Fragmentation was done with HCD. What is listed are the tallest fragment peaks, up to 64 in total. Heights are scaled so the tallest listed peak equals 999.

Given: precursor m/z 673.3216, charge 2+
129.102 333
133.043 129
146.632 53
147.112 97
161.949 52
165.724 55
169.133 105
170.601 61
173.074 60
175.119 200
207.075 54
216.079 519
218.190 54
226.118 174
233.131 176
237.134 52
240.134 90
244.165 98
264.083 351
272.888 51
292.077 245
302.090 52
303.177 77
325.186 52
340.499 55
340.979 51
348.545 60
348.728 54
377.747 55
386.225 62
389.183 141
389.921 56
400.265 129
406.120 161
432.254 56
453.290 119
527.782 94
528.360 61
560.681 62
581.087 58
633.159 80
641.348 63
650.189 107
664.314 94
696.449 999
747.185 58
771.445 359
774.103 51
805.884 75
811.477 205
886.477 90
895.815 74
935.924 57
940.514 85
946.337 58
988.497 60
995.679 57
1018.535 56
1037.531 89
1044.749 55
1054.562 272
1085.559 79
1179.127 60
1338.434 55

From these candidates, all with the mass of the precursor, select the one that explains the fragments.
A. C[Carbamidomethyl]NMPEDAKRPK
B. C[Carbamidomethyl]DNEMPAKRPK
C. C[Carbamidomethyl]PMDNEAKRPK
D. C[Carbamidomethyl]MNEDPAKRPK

D, i.e. C[Carbamidomethyl]MNEDPAKRPK. Matched b and y ions: 6 for A, 7 for B, 4 for C and 13 for D.

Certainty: very high
Ion assignments: 129.102: y1-H2O, 133.043: a1, 147.112: y1, 244.165: y2, 264.083: a2, 292.077: b2, 348.728: y6²⁺, 400.265: y3, 406.120: b3, 453.290: int PAKR, 527.782: y9²⁺, 528.360: y4, 633.159: b5-NH3, 650.189: b5, 664.314: parent-H2O²⁺, 696.449: y6, 811.477: y7, 940.514: y8, 1037.531: y9-NH3, 1054.562: y9